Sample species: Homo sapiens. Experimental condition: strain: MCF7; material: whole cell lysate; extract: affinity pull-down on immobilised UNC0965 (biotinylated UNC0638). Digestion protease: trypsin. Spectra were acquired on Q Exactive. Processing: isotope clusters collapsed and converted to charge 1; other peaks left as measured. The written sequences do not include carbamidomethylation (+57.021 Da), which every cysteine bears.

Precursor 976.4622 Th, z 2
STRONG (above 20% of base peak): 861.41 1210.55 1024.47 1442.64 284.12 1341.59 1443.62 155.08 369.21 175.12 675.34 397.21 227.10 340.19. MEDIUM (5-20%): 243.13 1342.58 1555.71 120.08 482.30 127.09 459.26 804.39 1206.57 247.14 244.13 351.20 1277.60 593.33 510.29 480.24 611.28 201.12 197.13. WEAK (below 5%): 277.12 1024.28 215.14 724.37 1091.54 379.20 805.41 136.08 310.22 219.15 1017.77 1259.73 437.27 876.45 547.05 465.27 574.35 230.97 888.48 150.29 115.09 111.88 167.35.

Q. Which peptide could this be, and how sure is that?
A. GPELLTMW(+15.99)FGESEANVR
Reliability: 98%

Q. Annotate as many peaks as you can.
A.
120.08,imm. F
127.09,a2
155.08,b2
175.12,y1
197.13,int LT-H2O
215.14,int LT
227.10,int PE
243.13,int EL
284.12,b3
340.19,int PEL
369.21,a4
379.20,b4-H2O
397.21,b4
459.26,y4
482.30,a5
510.29,b5
593.33,b6-H2O
675.34,y6
724.37,b7-H2O
804.39,y7
861.41,y8
1091.54,b9
1210.55,y10
1277.60,b11
1341.59,y11
1442.64,y12
1555.71,y13

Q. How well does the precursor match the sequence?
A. The computed m/z is 976.4646; the error is therefore -2.4 ppm.